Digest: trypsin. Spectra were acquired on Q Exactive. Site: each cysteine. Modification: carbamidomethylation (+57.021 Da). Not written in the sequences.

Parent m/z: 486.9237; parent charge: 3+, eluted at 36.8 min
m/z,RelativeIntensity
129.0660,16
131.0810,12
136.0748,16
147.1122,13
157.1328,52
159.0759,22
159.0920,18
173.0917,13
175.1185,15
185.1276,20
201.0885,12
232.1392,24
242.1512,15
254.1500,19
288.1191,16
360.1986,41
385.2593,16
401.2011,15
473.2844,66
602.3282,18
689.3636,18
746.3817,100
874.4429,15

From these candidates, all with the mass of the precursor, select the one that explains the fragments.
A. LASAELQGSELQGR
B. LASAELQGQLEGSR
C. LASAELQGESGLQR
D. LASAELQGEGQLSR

A, which is LASAELQGSELQGR.

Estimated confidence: 0.99
Ion assignments: 175.1185 -> y1 | 232.1392 -> y2 | 360.1986 -> y3 | 473.2844 -> y4 | 602.3282 -> y5 | 689.3636 -> y6 | 746.3817 -> y7 | 874.4429 -> y8 | 185.1276 -> b2 | 254.1500 -> b3-H2O | 157.1328 -> a2 | 131.0810 -> internal AS-CO | 159.0759 -> internal AS | 173.0917 -> internal AE-CO | 201.0885 -> internal AE | 242.1512 -> internal LQ | 288.1191 -> internal SAE | 401.2011 -> internal SAEL